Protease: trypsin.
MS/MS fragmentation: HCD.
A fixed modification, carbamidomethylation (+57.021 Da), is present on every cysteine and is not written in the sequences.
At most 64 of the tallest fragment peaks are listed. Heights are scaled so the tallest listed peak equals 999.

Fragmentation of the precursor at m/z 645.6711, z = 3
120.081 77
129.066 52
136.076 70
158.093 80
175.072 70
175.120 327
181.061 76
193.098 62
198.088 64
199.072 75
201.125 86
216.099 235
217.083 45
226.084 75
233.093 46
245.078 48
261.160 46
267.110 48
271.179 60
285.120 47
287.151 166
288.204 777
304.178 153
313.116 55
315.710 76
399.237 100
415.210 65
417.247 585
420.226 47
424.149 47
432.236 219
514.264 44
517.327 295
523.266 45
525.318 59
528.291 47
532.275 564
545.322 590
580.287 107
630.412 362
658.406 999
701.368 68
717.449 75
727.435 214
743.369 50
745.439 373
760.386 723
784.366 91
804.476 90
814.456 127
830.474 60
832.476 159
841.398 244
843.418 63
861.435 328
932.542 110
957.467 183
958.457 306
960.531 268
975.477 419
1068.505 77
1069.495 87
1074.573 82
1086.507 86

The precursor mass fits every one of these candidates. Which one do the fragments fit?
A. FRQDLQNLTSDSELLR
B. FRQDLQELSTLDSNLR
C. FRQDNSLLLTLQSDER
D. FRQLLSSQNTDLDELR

D, namely FRQLLSSQNTDLDELR. Matches among the b and y ions: 4 for A, 4 for B, 5 for C and 15 for D.

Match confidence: confident
Identified fragments: 120.081 Imm-F, 158.093 y1-NH3, 175.072 int SS, 175.120 y1, 198.088 int SQ-H2O, 199.072 int TD-H2O, 201.125 int LS, 216.099 int SQ, 217.083 int TD, 245.078 int DE, 271.179 y2-NH3, 287.151 b2-NH3, 288.204 y2, 304.178 b2, 399.237 y3-H2O, 415.210 b3-NH3, 417.247 y3, 432.236 b3, 514.264 y4-H2O, 517.327 a4, 528.291 b4-NH3, 532.275 y4, 545.322 b4, 630.412 a5, 658.406 b5, 727.435 b6-H2O, 745.439 b6, 760.386 y6, 804.476 a7, 814.456 b7-H2O, 832.476 b7, 843.418 y7-H2O, 861.435 y7, 957.467 y8-H2O, 958.457 y8-NH3, 960.531 b8, 975.477 y8, 1074.573 b9, 1086.507 y9-NH3